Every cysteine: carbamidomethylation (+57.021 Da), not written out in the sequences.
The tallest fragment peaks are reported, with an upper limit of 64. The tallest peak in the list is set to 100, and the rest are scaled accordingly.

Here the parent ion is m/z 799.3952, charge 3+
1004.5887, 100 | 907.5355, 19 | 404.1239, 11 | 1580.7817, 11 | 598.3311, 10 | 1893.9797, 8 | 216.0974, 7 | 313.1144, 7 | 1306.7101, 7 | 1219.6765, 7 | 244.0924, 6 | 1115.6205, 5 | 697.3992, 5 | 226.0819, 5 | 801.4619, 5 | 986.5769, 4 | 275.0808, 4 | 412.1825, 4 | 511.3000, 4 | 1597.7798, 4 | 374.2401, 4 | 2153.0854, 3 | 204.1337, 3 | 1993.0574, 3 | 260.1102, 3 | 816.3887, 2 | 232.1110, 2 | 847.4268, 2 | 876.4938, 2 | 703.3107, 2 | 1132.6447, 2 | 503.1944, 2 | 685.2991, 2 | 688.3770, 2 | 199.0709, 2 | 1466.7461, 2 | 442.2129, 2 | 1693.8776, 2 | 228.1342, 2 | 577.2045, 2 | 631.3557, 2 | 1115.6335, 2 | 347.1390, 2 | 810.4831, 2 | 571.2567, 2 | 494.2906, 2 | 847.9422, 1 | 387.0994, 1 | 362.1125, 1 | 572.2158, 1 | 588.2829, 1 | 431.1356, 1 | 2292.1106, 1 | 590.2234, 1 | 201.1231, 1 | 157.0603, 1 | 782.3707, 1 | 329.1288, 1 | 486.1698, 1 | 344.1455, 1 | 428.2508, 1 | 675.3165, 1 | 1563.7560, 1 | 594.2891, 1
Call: NECVSLINCSSQPPLVSHGIGK
Certainty: confident, 99%
Molecular formula: C100H166N30O34S2
Precursor error: +0.6 ppm
Backbone bonds with an ion: 18 of 21
Interpreted peaks:
1004.5887, 100 = y10 | 907.5355, 19 = y9 | 404.1239, 11 = b3 | 1580.7817, 11 = y15 | 598.3311, 10 = y6 | 1893.9797, 8 = y18 | 216.0974, 7 = a2 | 313.1144, 7 = unknown | 1306.7101, 7 = y13 | 1219.6765, 7 = y12 | 244.0924, 6 = b2 | 1115.6205, 5 = y11-NH3 | 697.3992, 5 = y7 | 226.0819, 5 = b2-H2O | 801.4619, 5 = unknown | 986.5769, 4 = y10-H2O | 275.0808, 4 = int. NC | 412.1825, 4 = unknown | 511.3000, 4 = y5 | 1597.7798, 4 = unknown | 374.2401, 4 = y4 | 2153.0854, 3 = y20 | 204.1337, 3 = y2 | 1993.0574, 3 = y19 | 260.1102, 3 = unknown | 816.3887, 2 = b7 | 232.1110, 2 = unknown | 847.4268, 2 = y16^2 | 876.4938, 2 = unknown | 703.3107, 2 = b6 | 1132.6447, 2 = y11 | 503.1944, 2 = b4 | 685.2991, 2 = b6-H2O | 688.3770, 2 = unknown | 199.0709, 2 = unknown | 1466.7461, 2 = y14 | 442.2129, 2 = unknown | 1693.8776, 2 = y16 | 228.1342, 2 = int. IN | 577.2045, 2 = unknown | 631.3557, 2 = int. PPLVSH | 1115.6335, 2 = unknown | 347.1390, 2 = int. CVS | 810.4831, 2 = y8 | 571.2567, 2 = unknown | 494.2906, 2 = y10-NH3^2 | 847.9422, 1 = unknown | 387.0994, 1 = b3-NH3 | 362.1125, 1 = int. NCS | 572.2158, 1 = b5-H2O | 588.2829, 1 = unknown | 431.1356, 1 = unknown | 2292.1106, 1 = unknown | 590.2234, 1 = b5 | 201.1231, 1 = int. SL | 157.0603, 1 = unknown | 782.3707, 1 = unknown | 329.1288, 1 = int. CVS-H2O | 486.1698, 1 = b4-NH3 | 344.1455, 1 = unknown | 428.2508, 1 = int. SLIN | 675.3165, 1 = a6 | 1563.7560, 1 = y15-NH3 | 594.2891, 1 = unknown

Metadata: Sample: Mus musculus. For digestion, trypsin was used. The instrument used was Orbitrap Fusion Lumos. These are deconvoluted peaks, so an ion of higher charge, the precursor included, can appear at its 1+ m/z.